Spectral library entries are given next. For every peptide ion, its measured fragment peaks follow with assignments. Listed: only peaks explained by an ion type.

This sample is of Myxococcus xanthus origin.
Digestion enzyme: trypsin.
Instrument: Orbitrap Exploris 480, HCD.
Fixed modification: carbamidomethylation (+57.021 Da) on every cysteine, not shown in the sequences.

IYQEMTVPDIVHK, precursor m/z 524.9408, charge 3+
258.108	10	QE internal
266.161	11	y2-H2O+
277.155	8	b2+
284.171	26	y2+
292.129	14	YQ internal
326.172	8	PDI internal
345.700	10	y6-H2O++
354.705	46	y6++
383.240	8	y3+
389.150	4	QEM internal
405.214	8	b3+
421.172	8	YQE internal
425.239	5	VPDI internal
496.323	10	y4+
534.261	7	b4+
562.299	14	PDIVH internal
611.352	11	y5+
639.829	9	y11-H2O++
665.296	3	b5+
708.403	100	y6+
738.351	4	a6+
748.330	13	b6-H2O+
766.343	6	b6+
807.471	8	y7+
908.518	9	y8+
1039.558	5	y9+
Est. probability: 0.99

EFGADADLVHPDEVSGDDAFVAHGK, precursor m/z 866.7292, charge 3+
259.107	64	b2-H2O+
277.117	20	b2+
316.128	33	b3-H2O+
334.139	16	b3+
341.192	28	y3+
387.162	26	b4-H2O+
412.230	30	y4+
502.192	34	b5-H2O+
511.297	12	y5+
573.229	12	b6-H2O+
658.358	18	y6+
729.396	14	y7+
772.352	23	y15++
831.889	16	y16-H2O++
840.886	47	y16++
861.060	17	parent-NH3+++
946.960	22	y18++
959.461	15	y9+
1004.472	38	y19++
1039.997	41	y20++
1088.489	11	y21-H2O++
1097.517	66	y21++
1103.510	38	y11+
1133.022	16	y22++
1133.530	30	y22++ 13C
1161.536	100	y23++
1543.709	49	y15+
Est. probability: 0.99